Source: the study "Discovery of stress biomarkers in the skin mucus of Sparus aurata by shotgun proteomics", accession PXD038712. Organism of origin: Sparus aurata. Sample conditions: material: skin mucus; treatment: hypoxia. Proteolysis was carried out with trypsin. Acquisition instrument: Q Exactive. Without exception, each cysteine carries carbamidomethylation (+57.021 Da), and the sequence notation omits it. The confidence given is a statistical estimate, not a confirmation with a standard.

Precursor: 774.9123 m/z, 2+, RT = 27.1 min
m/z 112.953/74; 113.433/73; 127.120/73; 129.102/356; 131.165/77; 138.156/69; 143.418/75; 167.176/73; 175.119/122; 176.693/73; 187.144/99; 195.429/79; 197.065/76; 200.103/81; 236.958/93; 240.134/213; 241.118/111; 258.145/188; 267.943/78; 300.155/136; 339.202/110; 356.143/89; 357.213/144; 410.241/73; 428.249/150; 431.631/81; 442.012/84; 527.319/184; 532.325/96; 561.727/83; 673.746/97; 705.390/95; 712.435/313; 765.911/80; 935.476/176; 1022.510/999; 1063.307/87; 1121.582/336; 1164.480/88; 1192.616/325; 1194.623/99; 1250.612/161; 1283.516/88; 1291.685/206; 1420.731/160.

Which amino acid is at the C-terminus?
R, arginine.

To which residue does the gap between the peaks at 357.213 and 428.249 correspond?
Observed difference: 71.036. Matching residue: alanine (A). Residue mass: 71.037.

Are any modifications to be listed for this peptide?
No modifications to list.

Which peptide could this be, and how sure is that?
{"KEVAVSTETLQTSR": "confident, 99%"}

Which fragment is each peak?
175.119 is y1; 240.134 is b2-H2O; 241.118 is b2-NH3; 258.145 is b2; 300.155 is EVA internal; 339.202 is b3-H2O; 357.213 is b3; 410.241 is b4-H2O; 428.249 is b4; 527.319 is b5; 705.390 is y6; 765.911 is prec-H2O^2; 935.476 is y8; 1022.510 is y9; 1121.582 is y10; 1192.616 is y11; 1291.685 is y12; 1420.731 is y13

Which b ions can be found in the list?
b2, b3, b4 and b5.